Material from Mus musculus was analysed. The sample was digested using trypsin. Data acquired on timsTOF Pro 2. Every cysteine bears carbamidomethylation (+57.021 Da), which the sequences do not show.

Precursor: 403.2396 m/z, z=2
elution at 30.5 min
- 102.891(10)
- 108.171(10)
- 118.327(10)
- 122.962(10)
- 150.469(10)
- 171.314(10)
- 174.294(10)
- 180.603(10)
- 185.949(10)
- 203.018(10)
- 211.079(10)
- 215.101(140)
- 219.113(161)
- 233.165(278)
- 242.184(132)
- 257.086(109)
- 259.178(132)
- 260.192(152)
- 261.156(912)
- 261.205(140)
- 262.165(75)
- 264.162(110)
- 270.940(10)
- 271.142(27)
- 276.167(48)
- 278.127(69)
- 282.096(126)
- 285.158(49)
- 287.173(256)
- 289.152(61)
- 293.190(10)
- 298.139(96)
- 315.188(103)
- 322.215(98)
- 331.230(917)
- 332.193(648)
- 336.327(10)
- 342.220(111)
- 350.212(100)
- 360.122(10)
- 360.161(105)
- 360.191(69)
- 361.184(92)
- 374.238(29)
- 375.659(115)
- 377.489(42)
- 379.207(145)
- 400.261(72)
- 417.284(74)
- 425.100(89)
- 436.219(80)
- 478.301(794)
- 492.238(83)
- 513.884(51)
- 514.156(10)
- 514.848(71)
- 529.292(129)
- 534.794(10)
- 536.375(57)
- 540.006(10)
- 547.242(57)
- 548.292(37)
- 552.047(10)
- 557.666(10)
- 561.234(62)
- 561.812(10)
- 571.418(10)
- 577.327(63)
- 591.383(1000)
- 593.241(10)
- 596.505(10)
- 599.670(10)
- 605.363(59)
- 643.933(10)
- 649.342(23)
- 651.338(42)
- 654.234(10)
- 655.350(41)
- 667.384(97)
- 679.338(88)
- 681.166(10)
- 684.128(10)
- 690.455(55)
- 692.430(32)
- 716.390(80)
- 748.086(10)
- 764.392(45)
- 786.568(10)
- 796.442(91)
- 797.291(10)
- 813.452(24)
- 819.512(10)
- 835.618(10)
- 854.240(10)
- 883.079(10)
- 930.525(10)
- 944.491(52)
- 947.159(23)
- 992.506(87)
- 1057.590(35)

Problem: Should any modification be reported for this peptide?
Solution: Negative.

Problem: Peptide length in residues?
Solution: It has 7 residues.

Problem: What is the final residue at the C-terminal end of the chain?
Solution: Lysine, i.e. K.

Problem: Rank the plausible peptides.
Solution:
1) DVLFAIK - 0.95

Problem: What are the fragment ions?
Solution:
b2	215.10
y2-H2O	242.18
y2	260.19
y3	331.23
internal LFA	332.19
y4	478.30
y5	591.38
y6	690.46